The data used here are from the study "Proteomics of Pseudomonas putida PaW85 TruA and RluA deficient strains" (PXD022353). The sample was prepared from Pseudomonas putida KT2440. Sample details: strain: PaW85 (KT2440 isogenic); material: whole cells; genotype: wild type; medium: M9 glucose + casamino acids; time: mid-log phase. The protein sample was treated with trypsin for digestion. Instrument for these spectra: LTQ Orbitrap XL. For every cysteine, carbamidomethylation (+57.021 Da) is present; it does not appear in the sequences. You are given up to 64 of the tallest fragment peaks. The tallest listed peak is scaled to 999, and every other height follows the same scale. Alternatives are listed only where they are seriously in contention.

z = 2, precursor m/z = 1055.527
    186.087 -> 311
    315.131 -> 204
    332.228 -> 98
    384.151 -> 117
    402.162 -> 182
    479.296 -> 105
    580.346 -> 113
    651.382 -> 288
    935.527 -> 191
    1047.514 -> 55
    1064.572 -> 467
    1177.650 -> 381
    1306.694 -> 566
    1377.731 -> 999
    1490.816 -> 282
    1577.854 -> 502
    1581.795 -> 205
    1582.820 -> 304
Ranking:
* NAESMSLAEIENGIATFGKK [very high]
Modified residues: none
Molecular formula: C90H148N24O32S
Theoretical neutral mass: 2109.0412 Da
Protein: Dihydrolipoyllysine-residue succinyltransferase component of 2-oxoglutarate dehydrogenase complex (sucB, Q88FB0)
Residues: 288-307
Taxon: Pseudomonas putida
Order not shown by the fragments: N1-A2, N12-I14, G18-K20
Peak annotations:
    186.087 -> 311 [b2+]
    315.131 -> 204 [b3+]
    332.228 -> 98 [y3+]
    384.151 -> 117 [b4-H2O+]
    402.162 -> 182 [b4+]
    479.296 -> 105 [y4+]
    580.346 -> 113 [y5+]
    651.382 -> 288 [y6+]
    935.527 -> 191 [y9+]
    1047.514 -> 55 [unknown]
    1064.572 -> 467 [y10+]
    1177.650 -> 381 [y11+]
    1306.694 -> 566 [y12+]
    1377.731 -> 999 [y13+]
    1490.816 -> 282 [y14+]
    1577.854 -> 502 [y15+]
    1581.795 -> 205 [unknown]
    1582.820 -> 304 [unknown]